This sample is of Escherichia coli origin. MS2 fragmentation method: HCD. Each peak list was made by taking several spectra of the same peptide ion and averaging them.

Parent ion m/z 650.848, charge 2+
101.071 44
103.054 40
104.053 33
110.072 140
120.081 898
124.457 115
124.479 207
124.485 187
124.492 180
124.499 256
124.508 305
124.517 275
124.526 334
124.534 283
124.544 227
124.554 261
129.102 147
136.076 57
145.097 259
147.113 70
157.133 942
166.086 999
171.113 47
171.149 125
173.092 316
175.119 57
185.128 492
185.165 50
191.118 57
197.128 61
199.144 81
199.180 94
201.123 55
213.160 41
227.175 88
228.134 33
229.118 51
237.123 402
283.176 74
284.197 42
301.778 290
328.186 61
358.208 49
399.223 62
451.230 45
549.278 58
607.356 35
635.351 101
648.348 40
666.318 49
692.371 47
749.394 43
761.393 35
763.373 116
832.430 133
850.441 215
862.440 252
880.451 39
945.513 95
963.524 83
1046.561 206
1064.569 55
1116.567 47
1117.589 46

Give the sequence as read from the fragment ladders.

The precursor at m/z 650.848 with charge 2+ has a neutral mass of 1299.681 Da.

From the C-terminus, the y series, with water plus one proton (19.018) as its origin:
y1 166.086: +147.068 = F
y2 237.123: +71.037 = A
y(n) 1116.567: +879.444 = a gap, left open
Whole peptide (MH+) minus the last y ion: 184.12 = perhaps A + L/I (order unknown)

Here is the b series, read from the N-terminus and starting from a proton (1.007):
b2 185.128: +184.121 = perhaps A + L/I (order unknown)
b3 284.197: +99.069 = V
b4 399.223: +115.026 = D
b6 635.351: +236.128 = perhaps H + V (order unknown)
b7 692.371: +57.020 = G
b8 749.394: +57.023 = G
b9 850.441: +101.047 = T
b10 963.524: +113.083 = L/I
b11 1064.569: +101.045 = T
Subtract the last b ion from the whole peptide (MH+, less water): 218.11 = perhaps A + F (order unknown)

Combined: [gap 184.121]VD[gap 236.128]GGTLTAF. These steps give only the mass of each gap. Each L may be isoleucine.

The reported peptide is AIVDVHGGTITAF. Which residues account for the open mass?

Gap 184.121 -> AI (184.121)
Gap 236.128 -> VH (236.127)
The whole peptide comes to 1299.682 Da, against 1299.681 measured.

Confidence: confident
What each peak is: 110.072 (Imm-H), 120.081 (Imm-F), 145.097 (TA-CO internal), 157.133 (a2), 166.086 (y1), 173.092 (TA internal), 185.128 (b2), 185.165 (IV-CO internal), 213.160 (IV internal), 237.123 (y2), 284.197 (b3), 328.186 (IVD internal), 399.223 (b4), 451.230 (VDVH internal), 607.356 (a6), 635.351 (b6), 692.371 (b7), 749.394 (b8), 832.430 (b9-H2O), 850.441 (b9), 945.513 (b10-H2O), 963.524 (b10), 1046.561 (b11-H2O), 1064.569 (b11), 1116.567 (y11), 1117.589 (b12-H2O)